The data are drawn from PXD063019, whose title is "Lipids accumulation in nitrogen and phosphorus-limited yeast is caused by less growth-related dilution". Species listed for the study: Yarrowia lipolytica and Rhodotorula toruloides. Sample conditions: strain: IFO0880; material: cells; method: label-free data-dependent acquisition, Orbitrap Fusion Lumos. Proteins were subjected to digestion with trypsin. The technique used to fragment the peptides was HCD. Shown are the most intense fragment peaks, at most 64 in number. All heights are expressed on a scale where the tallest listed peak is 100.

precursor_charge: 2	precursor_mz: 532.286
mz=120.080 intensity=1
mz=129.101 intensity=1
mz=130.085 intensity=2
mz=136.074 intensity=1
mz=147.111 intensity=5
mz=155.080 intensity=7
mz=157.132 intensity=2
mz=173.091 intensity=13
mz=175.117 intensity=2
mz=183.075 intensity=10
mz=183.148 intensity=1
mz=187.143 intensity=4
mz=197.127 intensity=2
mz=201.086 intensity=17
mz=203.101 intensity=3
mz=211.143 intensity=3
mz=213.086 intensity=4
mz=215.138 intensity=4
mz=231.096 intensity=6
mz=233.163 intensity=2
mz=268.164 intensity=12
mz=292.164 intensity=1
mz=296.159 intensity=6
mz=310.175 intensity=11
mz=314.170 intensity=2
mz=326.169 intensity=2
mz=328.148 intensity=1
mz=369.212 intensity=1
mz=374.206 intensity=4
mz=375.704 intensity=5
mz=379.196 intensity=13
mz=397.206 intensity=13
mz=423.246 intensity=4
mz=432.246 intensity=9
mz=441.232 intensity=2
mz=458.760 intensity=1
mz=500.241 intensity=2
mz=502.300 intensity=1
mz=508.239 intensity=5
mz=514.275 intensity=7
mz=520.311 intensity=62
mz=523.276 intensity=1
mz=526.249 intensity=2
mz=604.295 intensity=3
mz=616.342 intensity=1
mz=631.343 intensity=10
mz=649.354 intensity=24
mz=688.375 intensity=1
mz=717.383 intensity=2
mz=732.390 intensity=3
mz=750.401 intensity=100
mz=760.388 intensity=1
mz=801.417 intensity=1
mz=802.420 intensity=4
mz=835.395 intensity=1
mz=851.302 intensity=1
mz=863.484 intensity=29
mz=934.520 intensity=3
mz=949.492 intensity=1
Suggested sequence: EAITEPLYK, 99%
Modifications: none | Formula: C49H78N10O16 | Matched intensity: 83% | Bond coverage: 7 of 8 | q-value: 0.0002
Identified fragments:
ion	m/z
y(1)-H2O	129.101
y(1)-NH3	130.085
immonium Y	136.074
y(1)	147.111
a(2)	173.091
b(2)-H2O	183.075
int(PL-CO)	183.148
int(IT-CO)	187.143
int(IT-H2O)	197.127
b(2)	201.086
int(TE-CO)	203.101
int(PL)	211.143
int(TE-H2O)	213.086
int(IT)	215.138
int(TE)	231.096
y(2)-H2O	292.164
b(3)-H2O	296.159
y(2)	310.175
b(3)	314.170
int(TEP)	328.148
int(PLY)	374.206
y(6)++	375.704
b(4)-H2O	397.206
y(7)++	432.246
int(ITEP)	441.232
y(8)-H2O++	458.760
y(4)-H2O	502.300
y(4)	520.311
precursor-H2O++	523.276
b(5)-H2O	526.249
y(5)-H2O	631.343
y(5)	649.354
y(6)-H2O	732.390
y(6)	750.401
y(7)	863.484
y(8)	934.520